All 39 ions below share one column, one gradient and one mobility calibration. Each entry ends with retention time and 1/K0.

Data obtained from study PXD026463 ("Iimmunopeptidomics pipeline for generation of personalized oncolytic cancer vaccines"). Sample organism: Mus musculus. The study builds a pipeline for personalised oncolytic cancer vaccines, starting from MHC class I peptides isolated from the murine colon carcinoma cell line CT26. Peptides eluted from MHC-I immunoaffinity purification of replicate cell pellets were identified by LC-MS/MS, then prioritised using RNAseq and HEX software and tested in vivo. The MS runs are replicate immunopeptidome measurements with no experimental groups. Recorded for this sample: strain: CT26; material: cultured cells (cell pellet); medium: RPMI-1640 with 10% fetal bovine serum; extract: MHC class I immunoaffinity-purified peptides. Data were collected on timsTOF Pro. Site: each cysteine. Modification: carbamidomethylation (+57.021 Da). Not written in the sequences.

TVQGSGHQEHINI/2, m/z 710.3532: 10.9 min, 1/K0 1.044
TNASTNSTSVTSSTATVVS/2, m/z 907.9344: 15.7 min, 1/K0 1.152
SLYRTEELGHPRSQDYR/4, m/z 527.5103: 11.3 min, 1/K0 0.883
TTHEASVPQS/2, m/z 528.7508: 6.9 min, 1/K0 0.852
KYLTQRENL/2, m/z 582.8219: 10.3 min, 1/K0 0.955
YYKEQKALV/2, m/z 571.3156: 10.3 min, 1/K0 0.949
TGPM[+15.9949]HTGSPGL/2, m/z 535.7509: 10.3 min, 1/K0 0.868
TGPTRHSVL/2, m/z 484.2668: 8.5 min, 1/K0 0.831
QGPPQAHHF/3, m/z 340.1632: 7.6 min, 1/K0 0.693
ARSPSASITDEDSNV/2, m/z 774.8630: 13.7 min, 1/K0 1.051
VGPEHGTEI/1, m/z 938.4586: 11.5 min, 1/K0 1.028
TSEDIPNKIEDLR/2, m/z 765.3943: 16.8 min, 1/K0 1.082
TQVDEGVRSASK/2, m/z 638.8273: 3.7 min, 1/K0 0.982
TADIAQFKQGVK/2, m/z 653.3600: 13.0 min, 1/K0 1.009
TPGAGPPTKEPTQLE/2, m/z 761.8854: 13.9 min, 1/K0 1.032
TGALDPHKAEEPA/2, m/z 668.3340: 10.8 min, 1/K0 1.000
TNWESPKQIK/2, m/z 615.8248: 10.9 min, 1/K0 0.964
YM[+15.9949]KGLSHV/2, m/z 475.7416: 8.3 min, 1/K0 0.843
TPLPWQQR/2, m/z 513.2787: 16.7 min, 1/K0 0.870
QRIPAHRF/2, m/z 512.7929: 9.7 min, 1/K0 0.853
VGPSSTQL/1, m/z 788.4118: 14.4 min, 1/K0 1.075
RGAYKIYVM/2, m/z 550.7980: 15.9 min, 1/K0 0.913
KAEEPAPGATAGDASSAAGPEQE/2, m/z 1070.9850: 12.6 min, 1/K0 1.236
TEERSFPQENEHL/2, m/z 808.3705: 13.2 min, 1/K0 1.091
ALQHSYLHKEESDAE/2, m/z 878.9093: 9.7 min, 1/K0 1.166
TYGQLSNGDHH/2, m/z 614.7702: 3.7 min, 1/K0 0.961
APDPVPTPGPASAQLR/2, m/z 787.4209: 17.3 min, 1/K0 1.063
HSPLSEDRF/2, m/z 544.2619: 12.3 min, 1/K0 0.880
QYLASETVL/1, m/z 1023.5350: 22.3 min, 1/K0 1.147
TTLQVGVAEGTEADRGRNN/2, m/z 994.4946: 13.5 min, 1/K0 1.275
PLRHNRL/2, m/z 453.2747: 3.3 min, 1/K0 0.842
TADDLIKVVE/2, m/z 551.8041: 21.0 min, 1/K0 0.891
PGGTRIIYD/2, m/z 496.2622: 14.8 min, 1/K0 0.847
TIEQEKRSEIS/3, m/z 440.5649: 9.1 min, 1/K0 0.747
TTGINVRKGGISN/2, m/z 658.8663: 10.0 min, 1/K0 0.998
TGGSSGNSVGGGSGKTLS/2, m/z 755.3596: 9.4 min, 1/K0 1.033
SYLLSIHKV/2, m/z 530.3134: 16.8 min, 1/K0 0.930
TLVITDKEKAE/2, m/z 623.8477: 11.3 min, 1/K0 0.977
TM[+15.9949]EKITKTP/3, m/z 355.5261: 2.5 min, 1/K0 0.750